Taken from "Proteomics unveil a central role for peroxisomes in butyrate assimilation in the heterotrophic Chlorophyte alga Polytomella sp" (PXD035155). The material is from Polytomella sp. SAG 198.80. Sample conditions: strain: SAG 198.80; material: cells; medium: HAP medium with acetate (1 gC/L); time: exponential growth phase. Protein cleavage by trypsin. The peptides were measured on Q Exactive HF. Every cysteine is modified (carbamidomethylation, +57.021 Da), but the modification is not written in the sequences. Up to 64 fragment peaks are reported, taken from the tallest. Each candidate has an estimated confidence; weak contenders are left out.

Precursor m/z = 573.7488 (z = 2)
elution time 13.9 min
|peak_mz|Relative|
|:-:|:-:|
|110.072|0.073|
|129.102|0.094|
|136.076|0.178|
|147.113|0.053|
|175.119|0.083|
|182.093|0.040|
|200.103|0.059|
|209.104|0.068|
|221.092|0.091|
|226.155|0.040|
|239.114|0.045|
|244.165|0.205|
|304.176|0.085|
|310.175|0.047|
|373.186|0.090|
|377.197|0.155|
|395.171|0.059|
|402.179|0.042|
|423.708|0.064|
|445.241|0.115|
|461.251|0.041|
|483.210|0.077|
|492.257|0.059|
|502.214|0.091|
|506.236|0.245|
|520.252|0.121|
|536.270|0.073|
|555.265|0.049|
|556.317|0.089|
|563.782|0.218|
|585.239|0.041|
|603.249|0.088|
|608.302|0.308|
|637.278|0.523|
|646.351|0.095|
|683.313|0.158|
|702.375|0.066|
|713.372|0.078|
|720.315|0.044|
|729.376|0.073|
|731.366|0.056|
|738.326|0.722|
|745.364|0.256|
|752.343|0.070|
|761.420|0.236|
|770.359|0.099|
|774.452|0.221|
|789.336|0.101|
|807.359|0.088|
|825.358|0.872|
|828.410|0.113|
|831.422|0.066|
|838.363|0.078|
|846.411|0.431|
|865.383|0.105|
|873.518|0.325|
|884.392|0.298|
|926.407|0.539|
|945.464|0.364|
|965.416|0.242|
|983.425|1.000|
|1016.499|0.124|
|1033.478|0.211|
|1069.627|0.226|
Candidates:
1. YGTSTMEAMR: near certain
PTMs: none
Calculated monoisotopic mass: 1145.4845 Da
Precursor mass error: -1.3 ppm
Share of listed intensity explained: 43%
Backbone bonds with an ion: 8 of 9
Residues whose order the peaks leave open: A8-M9
What each peak is:
y9 983.425
y7 825.358
y6 738.326
y8 926.407
y5 637.278
y4 506.236
y9-H2O 965.416
Imm-Y 136.076
y3 377.197
b2 221.092
y1 175.119
y9-H2O++ 483.210
y6-H2O 720.315